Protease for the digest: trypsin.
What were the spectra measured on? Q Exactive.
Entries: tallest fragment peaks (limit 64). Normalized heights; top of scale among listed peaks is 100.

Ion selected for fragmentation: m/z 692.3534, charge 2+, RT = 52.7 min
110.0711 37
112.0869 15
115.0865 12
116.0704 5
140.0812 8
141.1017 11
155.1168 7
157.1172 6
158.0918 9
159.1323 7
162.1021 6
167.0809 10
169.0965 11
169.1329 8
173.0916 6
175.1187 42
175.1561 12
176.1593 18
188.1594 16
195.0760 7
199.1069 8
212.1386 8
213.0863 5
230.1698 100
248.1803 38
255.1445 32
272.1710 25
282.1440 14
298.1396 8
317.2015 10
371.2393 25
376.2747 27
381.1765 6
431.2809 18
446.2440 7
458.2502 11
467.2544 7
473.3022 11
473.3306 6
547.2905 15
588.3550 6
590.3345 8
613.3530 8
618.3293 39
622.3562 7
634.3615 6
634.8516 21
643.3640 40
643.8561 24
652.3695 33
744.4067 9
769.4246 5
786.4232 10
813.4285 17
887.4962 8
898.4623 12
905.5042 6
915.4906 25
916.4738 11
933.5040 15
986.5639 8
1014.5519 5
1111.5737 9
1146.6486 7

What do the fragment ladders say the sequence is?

The precursor ion at m/z 692.3534 carries charge 2+, so its neutral mass is 1382.692 Da.

Stepping through the y ions from the C-terminus, beginning from water plus a proton (19.018):
y1 175.1187: +156.1009 = R
y2 272.1710: +97.0523 = P
y3 371.2393: +99.0683 = V
y(n) 744.4067: +373.1674 = an unread stretch
Final y -> MH+: 639.29 = an unread stretch

b ladder as read from the N-terminus, with a proton (1.007) as the base:
b1 317.2015: +316.1942 = S with the terminal +229.16
b2 473.3022: +156.1007 = R

The complement of y 744.4067 lies 167.00 from b 473.3022: S(+79.97)

The steps fix [TMT6plex]-SRS[Phospho][gap 373.1674]VPR, where a mass stands for residues that they leave open.

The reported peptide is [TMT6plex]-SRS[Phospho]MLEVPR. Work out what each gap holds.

The gap of 373.1674 is MLE, calculated 373.167.
Whole peptide: calculated 1382.694 Da, measured 1382.692.

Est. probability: 99%
Ions assigned: tag ion at 230.1698, y1 at 175.1187, p-H3PO4++ at 643.3640, y2-NH3 at 255.1445, y3 at 371.2393, y2 at 272.1710, b6-H3PO4 at 915.4906, y7-H3PO4 at 813.4285, imm(R-NH3) at 112.0869, b6-H3PO4++ at 458.2502, b2 at 473.3022, b1 at 317.2015, y1-NH3 at 158.0918, y6 at 744.4067, b7-H3PO4 at 1014.5519